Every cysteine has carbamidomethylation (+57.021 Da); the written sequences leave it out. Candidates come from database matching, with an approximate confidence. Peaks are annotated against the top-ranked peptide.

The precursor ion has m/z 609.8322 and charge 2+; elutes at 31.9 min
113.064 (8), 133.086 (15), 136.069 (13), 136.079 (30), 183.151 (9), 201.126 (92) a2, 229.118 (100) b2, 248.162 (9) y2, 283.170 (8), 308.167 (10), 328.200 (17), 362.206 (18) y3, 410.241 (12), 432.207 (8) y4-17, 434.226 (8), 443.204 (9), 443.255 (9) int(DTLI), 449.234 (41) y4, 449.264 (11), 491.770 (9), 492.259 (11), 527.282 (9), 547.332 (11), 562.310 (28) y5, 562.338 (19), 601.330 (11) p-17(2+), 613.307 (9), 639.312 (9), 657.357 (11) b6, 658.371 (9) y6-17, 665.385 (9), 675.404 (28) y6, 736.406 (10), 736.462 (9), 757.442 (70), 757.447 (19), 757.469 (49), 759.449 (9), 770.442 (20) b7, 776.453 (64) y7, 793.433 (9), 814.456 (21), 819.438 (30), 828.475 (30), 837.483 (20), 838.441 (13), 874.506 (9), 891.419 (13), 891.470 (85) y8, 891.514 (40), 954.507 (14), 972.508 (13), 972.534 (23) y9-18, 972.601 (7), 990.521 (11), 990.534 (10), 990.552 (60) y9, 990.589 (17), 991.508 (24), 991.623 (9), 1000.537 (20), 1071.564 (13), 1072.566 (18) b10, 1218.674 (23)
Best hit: DLVDTLISNTK (prob. 0.99)
Modifications: none
Matched intensity: 46%
Observed mass: 1217.650 Da
Residues whose order the peaks leave open: D1-L2

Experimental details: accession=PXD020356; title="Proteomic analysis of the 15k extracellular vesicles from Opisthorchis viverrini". Sample: Opisthorchis viverrini. The study characterises the proteome of the larger extracellular vesicles (microvesicles pelleting at 15,000 g) released by the liver fluke Opisthorchis viverrini. Vesicles were split into surface-exposed peptides, luminal cargo and membrane-associated proteins, and each fraction was analysed by LC-MS/MS. Sample details: material: extracellular vesicles pelleting at 15,000 g (microvesicles); extract: EV cargo (luminal) proteins. The peptides result from digestion with trypsin. The instrument in this experiment was TripleTOF 6600.